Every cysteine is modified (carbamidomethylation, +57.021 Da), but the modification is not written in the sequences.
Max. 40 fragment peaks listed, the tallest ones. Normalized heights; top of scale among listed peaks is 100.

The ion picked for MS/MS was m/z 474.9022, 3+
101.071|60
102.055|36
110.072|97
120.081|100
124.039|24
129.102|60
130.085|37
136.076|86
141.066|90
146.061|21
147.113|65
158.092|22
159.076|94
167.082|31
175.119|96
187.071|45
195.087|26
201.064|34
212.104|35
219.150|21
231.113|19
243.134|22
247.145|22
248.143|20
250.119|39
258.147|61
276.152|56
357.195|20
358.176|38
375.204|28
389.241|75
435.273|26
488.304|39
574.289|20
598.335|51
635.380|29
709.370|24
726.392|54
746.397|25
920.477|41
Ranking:
  PNYQGHQYFLR	secure
Modifications: none; Molecular formula: C66H91N19O17; Calculated mass: 1421.6840 Da; Backbone bonds with an ion: 6 of 10; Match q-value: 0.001; Order not fixed by the main ion series: P1-N2, Y3-Q4, G5-H6, F9-L10
Labelled peaks:
* 101.071 = imm(Q)
* 110.072 = imm(H)
* 120.081 = imm(F)
* 136.076 = imm(Y)
* 158.092 = y1-17
* 175.119 = y1
* 212.104 = b2
* 435.273 = y3
* 598.335 = y4
* 709.370 = y5-17
* 726.392 = y5
* 920.477 = y7

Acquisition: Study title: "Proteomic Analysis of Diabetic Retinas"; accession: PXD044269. Sample from Mus musculus. The sample: strain: C57BL/6J; material: retina; extract: global proteome (no glycan enrichment). Digestion protease: trypsin. The fragmentation method was HCD, and the measurements were made on LTQ Orbitrap Velos.